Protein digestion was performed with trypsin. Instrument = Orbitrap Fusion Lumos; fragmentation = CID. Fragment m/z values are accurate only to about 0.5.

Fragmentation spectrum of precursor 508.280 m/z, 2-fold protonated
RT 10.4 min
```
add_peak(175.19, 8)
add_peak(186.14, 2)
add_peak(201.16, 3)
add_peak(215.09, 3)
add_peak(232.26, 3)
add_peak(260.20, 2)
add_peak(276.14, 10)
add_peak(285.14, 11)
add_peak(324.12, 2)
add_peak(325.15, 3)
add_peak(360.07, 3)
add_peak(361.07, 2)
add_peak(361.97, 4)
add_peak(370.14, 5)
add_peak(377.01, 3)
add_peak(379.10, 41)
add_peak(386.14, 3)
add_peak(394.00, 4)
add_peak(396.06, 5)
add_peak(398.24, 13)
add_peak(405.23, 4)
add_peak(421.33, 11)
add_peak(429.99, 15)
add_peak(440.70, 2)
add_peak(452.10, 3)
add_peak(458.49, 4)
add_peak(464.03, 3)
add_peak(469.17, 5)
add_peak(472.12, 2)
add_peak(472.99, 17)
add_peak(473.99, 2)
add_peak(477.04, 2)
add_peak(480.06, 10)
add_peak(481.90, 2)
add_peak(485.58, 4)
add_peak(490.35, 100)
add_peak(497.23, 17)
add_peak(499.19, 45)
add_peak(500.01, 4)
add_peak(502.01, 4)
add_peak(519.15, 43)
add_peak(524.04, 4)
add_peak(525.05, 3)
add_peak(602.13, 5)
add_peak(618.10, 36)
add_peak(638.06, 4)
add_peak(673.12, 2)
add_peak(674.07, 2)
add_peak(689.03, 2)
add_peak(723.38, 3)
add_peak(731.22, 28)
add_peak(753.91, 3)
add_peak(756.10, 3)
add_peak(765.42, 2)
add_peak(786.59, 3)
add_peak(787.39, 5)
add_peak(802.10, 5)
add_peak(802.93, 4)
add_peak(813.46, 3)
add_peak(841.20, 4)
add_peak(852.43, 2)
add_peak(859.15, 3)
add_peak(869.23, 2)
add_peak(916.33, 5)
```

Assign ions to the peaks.
y1+ (175.19) | y2+ (276.14) | y3+ (405.23) | y4+ (519.15) | y5+ (618.10) | y6+ (731.22) | y7++ (429.99) | y8+ (916.33) | b3+ (285.14) | b4+ (398.24) | b5+ (497.23) | y7-H2O++ (421.33) | b5-NH3+ (480.06) | b7-NH3+ (723.38) | precursor-H2O++ (499.19)

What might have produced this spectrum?
#1 VGQLVNETR, probability 0.99